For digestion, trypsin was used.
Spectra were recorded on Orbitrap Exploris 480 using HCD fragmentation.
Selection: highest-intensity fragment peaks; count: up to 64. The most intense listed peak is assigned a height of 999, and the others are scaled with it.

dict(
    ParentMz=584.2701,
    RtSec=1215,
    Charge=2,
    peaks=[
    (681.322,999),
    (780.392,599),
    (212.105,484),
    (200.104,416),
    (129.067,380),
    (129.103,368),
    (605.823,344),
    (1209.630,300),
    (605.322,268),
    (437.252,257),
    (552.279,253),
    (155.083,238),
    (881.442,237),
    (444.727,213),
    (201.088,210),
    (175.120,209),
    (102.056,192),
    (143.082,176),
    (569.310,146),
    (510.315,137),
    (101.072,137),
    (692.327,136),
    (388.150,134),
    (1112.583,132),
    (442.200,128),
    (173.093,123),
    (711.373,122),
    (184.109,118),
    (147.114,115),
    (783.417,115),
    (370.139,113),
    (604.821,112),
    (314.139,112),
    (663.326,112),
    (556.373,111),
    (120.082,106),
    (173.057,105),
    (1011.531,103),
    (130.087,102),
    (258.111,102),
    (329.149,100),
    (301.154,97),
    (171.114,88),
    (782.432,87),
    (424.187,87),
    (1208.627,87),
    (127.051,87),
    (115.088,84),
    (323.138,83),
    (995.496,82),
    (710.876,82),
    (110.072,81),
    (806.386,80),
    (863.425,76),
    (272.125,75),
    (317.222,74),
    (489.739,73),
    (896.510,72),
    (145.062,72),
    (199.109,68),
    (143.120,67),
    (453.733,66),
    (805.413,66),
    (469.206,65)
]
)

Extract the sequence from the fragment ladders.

Charge 2+ and m/z 584.2701 put the neutral mass of the precursor at 1166.526 Da.

y series read C-terminus first; origin at water plus a proton (19.018):
y1 175.120: +156.102 = R
y3 437.252: +262.132 = a gap that may be V + Y (this step gives no order)
y4 552.279: +115.027 = D
y5 681.322: +129.043 = E
y6 780.392: +99.070 = V
y7 881.442: +101.050 = T
y8 995.496: +114.054 = N
Step from the final y ion to the whole peptide (MH+): 172.04 = a gap that may be D + G (this step gives no order)

b ions read from the N-terminal end; the starting point is a proton (1.007):
b2 173.057: +172.050 = a gap that may be D + G (this step gives no order)
b4 388.150: +215.093 = a gap that may be N + T, or Q + S (this step gives no order)

These steps get as far as <172.050>NTVED<262.132>R, leaving the gaps open.

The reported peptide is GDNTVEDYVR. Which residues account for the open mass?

The gap of 172.050 is GD, calculated 172.048.
The gap of 262.132 is YV, calculated 262.132.
The peptide's calculated mass is 1166.520 Da.

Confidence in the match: confident
Fragment assignments:
mz,ion
175.12,y1
437.25,y3
552.28,y4
681.32,y5
780.39,y6
881.44,y7
995.50,y8
173.06,b2
388.15,b4
663.33,y5-H2O
863.43,y7-H2O
489.74,y8-NH3²⁺
370.14,b4-H2O
469.21,b5-H2O
145.06,a2
102.06,immonium E